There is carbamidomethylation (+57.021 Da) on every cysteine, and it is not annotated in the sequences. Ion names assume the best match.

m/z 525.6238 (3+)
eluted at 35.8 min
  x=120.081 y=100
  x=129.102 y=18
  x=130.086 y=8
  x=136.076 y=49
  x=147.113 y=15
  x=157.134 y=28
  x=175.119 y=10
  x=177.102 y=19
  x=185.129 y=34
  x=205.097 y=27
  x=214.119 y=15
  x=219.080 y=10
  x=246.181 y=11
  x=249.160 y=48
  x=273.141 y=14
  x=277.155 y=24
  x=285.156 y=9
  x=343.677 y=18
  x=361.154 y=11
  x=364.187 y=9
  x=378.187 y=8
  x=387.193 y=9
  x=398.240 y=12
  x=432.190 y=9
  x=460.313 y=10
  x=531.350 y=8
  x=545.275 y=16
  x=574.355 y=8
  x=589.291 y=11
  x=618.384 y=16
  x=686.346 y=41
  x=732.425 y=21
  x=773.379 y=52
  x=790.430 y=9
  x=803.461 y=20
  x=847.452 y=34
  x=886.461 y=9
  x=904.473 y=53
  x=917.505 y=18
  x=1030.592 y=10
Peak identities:
147.113  y1+ +K
246.181  y2+ +V
460.313  y4+ +TI
531.350  y5+ +A
618.384  y6+ +S
732.425  y7+ +N
803.461  y8+ +A
917.505  y9+ +N
1030.592  y10+ +I
185.129  b2+ +IA
398.240  b5+ +AAA
545.275  b6+ +M(ox)
129.102  y1-H2O+
130.086  y1-NH3+
157.134  a2+
214.119  int AAA
285.156  int AAAA
361.154  int AAAM(ox)
Candidate: IAAAAM(ox)INANSATIVK [99%]
Formula: C67H119N19O22S | Precursor error: -0.1 ppm | Intensity explained: 33% | Observed mass: 1573.850 Da | Order not shown by the fragments: I1-A2, T13-I14
Likely also present: YLSPGELDR, 2+, precursor 525.27. Ions: y1+ 175.119, b2+ 277.155, b3+ 364.187, y5+ 589.291, y6+ 686.346, y7+ 773.379, y8+ 886.461

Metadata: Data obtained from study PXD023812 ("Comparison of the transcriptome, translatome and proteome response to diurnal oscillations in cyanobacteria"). The origin of the sample is Synechocystis sp. PCC 6803 substr. GT-I. Sample details: strain: PCC 6803 substrain GT-I; material: cells; medium: BG-11; setting: turbidostat photobioreactor, artificial day-night light regime, 7% CO2. Proteins were cut into peptides with trypsin. For these measurements the instrument was Q Exactive HF and fragmentation was done by HCD.